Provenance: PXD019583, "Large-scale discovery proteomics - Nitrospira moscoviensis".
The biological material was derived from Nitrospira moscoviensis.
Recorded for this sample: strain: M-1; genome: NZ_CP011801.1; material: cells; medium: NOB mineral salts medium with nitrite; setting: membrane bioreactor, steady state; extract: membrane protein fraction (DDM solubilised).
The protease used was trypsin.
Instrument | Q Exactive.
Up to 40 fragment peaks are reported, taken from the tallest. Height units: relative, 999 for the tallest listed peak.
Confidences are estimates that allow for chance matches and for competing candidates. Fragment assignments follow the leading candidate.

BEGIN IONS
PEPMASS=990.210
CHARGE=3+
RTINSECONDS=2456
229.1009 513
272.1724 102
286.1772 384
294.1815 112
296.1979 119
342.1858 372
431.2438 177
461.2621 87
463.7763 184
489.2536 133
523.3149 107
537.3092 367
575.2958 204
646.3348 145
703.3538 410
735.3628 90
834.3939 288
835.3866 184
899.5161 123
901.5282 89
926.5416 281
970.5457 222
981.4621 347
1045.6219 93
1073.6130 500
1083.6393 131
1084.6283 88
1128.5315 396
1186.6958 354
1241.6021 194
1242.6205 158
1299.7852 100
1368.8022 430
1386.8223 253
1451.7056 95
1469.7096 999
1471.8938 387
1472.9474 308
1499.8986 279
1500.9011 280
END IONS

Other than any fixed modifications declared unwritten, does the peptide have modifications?
Nope.

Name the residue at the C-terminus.
Residue: lysine (K).

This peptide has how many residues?
27 residues.

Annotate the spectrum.
229.1009 (PM internal), 286.1772 (b3), 294.1815 (y2), 342.1858 (IPM internal), 431.2438 (y3), 463.7763 (b9^2), 489.2536 (PMLF internal), 537.3092 (b10^2), 575.2958 (y5), 646.3348 (y6), 703.3538 (y7), 735.3628 (y13^2), 834.3939 (y8), 926.5416 (b9), 981.4621 (y9), 1045.6219 (a10), 1073.6130 (b10), 1128.5315 (y10), 1186.6958 (b11), 1299.7852 (b12), 1368.8022 (b13-H2O), 1386.8223 (b13), 1451.7056 (y13-H2O), 1469.7096 (y13), 1471.8938 (a14), 1499.8986 (b14), 1500.9011 (b14 13C)

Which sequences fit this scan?
#1 TALLASRVNFLLSIPMLFFMGAGSHFK (prob. 99%)

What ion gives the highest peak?
At m/z 1469.7096: y13, corresponding to the last 13 residues (PMLFFMGAGSHFK), charge 1+.